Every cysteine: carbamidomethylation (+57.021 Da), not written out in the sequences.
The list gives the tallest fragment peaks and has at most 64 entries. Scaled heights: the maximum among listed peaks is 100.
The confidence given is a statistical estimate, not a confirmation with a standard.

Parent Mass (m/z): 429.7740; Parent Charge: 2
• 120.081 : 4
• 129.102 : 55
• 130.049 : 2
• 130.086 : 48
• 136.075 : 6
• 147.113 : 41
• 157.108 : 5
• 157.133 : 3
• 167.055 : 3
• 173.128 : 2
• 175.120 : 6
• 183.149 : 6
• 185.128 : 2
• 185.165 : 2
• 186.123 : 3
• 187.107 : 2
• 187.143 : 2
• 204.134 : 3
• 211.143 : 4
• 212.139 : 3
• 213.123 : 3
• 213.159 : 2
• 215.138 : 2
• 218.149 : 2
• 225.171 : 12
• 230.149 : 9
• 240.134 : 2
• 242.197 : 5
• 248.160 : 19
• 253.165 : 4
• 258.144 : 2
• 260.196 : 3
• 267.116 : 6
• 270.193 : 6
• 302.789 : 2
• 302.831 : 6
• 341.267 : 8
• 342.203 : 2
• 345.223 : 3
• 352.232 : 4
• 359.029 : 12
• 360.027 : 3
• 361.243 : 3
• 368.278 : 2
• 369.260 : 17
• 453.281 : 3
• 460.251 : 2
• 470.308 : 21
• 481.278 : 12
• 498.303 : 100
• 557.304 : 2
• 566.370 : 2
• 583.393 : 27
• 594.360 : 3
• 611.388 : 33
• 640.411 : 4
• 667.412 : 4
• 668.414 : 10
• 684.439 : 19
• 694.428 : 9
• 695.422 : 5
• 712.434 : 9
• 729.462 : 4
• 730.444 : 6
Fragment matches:
y1-H2O	129.102
y1-NH3	130.086
y1	147.113
internal IV-CO	185.165
internal LT-CO	187.143
internal IV	213.159
internal LT	215.138
y2-H2O	230.149
a2	242.197
y2	248.160
b2-NH3	253.165
b2	270.193
a3	341.267
internal IVE	342.203
b3-NH3	352.232
y3	361.243
b3	369.260
a4	470.308
b4-NH3	481.278
b4	498.303
a5	583.393
b5-NH3	594.360
b5	611.388
a6	684.439
b6-H2O	694.428
b6	712.434
Call: RIVELTK
Assignment confidence: 0.99
Modifications: none; Molecular formula: C38H71N11O11; Theoretical neutral mass: 857.5335 Da; Mass error: -0.0 ppm; Protein: Dihydroxy-acid dehydratase (ilvD, B4F1U3); Position in protein: 238-244; Species: Proteus mirabilis; Measured neutral mass: 857.533 Da

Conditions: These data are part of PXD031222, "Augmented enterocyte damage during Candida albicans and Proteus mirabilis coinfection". The study's record names Candida albicans and Proteus mirabilis HI4320. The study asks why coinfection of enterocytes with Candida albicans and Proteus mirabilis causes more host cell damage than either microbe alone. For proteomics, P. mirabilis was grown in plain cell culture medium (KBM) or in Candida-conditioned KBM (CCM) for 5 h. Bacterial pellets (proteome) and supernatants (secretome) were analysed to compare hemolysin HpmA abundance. Conditions of this sample: strain: HI4320; medium: KBM cell culture medium; treatment: none (unconditioned medium); time: 5 h. Proteolysis: trypsin. Data acquired on Q Exactive HF.